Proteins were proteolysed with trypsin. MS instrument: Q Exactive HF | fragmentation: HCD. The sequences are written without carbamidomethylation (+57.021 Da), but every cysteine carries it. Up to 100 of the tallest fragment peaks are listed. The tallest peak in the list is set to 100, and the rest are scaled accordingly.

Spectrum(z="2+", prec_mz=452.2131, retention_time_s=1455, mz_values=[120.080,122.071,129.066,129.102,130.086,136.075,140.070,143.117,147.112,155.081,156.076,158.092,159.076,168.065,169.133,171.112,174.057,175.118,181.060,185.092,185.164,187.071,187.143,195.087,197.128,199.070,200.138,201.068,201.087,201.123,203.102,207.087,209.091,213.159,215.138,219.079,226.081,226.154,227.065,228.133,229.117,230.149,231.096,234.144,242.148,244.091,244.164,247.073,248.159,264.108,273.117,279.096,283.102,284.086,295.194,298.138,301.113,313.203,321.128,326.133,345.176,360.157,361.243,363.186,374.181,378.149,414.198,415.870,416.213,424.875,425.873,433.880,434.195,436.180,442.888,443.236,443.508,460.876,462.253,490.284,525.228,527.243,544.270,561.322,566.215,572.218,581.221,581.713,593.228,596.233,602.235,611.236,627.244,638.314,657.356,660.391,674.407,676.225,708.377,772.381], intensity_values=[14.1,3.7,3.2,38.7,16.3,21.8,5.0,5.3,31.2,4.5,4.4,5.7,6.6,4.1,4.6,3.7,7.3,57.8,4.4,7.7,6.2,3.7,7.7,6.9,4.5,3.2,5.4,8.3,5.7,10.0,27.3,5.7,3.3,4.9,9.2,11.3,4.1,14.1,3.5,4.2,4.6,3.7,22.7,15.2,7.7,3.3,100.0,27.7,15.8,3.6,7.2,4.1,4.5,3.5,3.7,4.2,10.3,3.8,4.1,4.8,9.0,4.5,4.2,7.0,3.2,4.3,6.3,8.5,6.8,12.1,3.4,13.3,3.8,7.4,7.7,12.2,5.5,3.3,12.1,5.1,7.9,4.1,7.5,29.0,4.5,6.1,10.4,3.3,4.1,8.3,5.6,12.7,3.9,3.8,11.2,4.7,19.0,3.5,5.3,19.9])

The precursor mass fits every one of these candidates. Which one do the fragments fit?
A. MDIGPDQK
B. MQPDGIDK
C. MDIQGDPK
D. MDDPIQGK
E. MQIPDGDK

Pick C, MDIQGDPK.

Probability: 0.99
Peak identities:
147.112: y1
244.164: y2
416.213: y4
544.270: y5
657.356: y6
772.381: y7
247.073: b2
360.157: b3
129.102: y1-H2O
130.086: y1-NH3
226.154: y2-H2O
527.243: y5-NH3
219.079: a2
301.113: internal QGD
Further peaks fit a co-eluting peptide: QDVAEITK, 2+, precursor 452.24. Ions: b2 244.091, y2 248.159, y3 361.243, b4 414.198, y4 490.284, y5 561.322, y6 660.391